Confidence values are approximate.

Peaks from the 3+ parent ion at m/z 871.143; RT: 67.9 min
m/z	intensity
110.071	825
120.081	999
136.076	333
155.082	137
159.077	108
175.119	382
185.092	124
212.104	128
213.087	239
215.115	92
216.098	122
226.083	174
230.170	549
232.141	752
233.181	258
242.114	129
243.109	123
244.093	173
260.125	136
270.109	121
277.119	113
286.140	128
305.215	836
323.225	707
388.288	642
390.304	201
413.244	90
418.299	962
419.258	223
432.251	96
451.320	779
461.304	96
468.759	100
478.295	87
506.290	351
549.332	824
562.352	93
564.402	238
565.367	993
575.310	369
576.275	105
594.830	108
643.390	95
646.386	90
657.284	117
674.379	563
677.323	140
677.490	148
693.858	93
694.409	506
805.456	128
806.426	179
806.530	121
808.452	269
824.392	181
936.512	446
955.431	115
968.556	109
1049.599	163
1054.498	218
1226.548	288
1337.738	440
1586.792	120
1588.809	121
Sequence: (tmtpro)-NSC(triox)VK(tmtpro)EEDMLELLK(tmtpro) (prob. 40%)
Measured neutral mass: 2610.407 Da
Fragment annotation:
110.071	825	?
120.081	999	?
136.076	333	?
155.082	137	?
159.077	108	?
175.119	382	?
185.092	124	?
212.104	128	?
213.087	239	?
215.115	92	?
216.098	122	?
226.083	174	?
230.170	549	?
232.141	752	?
233.181	258	?
242.114	129	?
243.109	123	?
244.093	173	?
260.125	136	?
270.109	121	?
277.119	113	?
286.140	128	?
305.215	836	cleaved tag
323.225	707	?
388.288	642	?
390.304	201	?
413.244	90	?
418.299	962	?
419.258	223	b1
432.251	96	?
451.320	779	y1
461.304	96	?
468.759	100	?
478.295	87	a2
506.290	351	b2
549.332	824	?
562.352	93	?
564.402	238	y2
565.367	993	?
575.310	369	?
576.275	105	?
594.830	108	b5++
643.390	95	?
646.386	90	?
657.284	117	b3
674.379	563	?
677.323	140	?
677.490	148	y3
693.858	93	?
694.409	506	?
805.456	128	?
806.426	179	?
806.530	121	y4
808.452	269	?
824.392	181	?
936.512	446	?
955.431	115	?
968.556	109	?
1049.599	163	?
1054.498	218	?
1226.548	288	?
1337.738	440	?
1586.792	120	?
1588.809	121	?

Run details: Sampled organism(s): Homo sapiens. Sample conditions: strain: LNCaP; material: nuclear lysate. Proteins were subjected to digestion with trypsin. Fragmentation: HCD; instrument: Orbitrap Exploris 480.